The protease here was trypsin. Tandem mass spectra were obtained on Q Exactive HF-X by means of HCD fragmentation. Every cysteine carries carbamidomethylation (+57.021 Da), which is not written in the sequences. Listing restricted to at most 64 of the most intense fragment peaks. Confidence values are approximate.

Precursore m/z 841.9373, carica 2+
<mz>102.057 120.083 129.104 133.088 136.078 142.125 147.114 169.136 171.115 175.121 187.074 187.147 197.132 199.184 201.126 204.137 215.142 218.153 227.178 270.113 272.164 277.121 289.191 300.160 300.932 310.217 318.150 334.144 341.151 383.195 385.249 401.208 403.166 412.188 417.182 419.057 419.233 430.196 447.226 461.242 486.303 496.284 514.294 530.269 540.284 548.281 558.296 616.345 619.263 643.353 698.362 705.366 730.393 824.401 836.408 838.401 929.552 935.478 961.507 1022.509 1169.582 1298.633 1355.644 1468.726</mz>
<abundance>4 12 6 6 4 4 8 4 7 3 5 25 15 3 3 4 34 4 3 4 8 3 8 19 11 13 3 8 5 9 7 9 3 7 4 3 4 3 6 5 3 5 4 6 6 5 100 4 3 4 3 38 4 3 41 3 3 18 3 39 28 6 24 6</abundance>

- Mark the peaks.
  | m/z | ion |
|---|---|
| 147.114 | y1 |
| 218.153 | y2 |
| 289.191 | y3 |
| 461.242 | y5 |
| 558.296 | y6 |
| 705.366 | y7 |
| 836.408 | y8 |
| 935.478 | y9 |
| 1022.509 | y10 |
| 1169.582 | y11 |
| 1298.633 | y12 |
| 1355.644 | y13 |
| 1468.726 | y14 |
| 215.142 | b2 |
| 385.249 | b4 |
| 514.294 | b5 |
| 129.104 | y1-H2O |
| 201.126 | y2-NH3 |
| 272.164 | y3-NH3 |
| 540.284 | y6-H2O |
| 197.132 | b2-H2O |
| 310.217 | b3-H2O |
| 496.284 | b5-H2O |
| 643.353 | b6-H2O |
| 730.393 | b7-H2O |
| 187.147 | a2 |
| 171.115 | int(IG) |
| 187.074 | int(GE) |
| 270.113 | int(PGD) |
| 277.121 | int(EF) |
| 300.160 | int(IGE) |
| 318.150 | int(SVM) |
| 334.144 | int(GEF) |
| 341.151 | int(PGDA) |
| 401.208 | int(TIGE) |
| 412.188 | int(PGDAA) |
| 417.182 | int(FPGD) |
| 447.226 | int(IGEF) |
| 102.057 | imm. E |
| 120.083 | imm. F |

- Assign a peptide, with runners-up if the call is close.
  LTIGEFSVMFPGDAAK (very strong)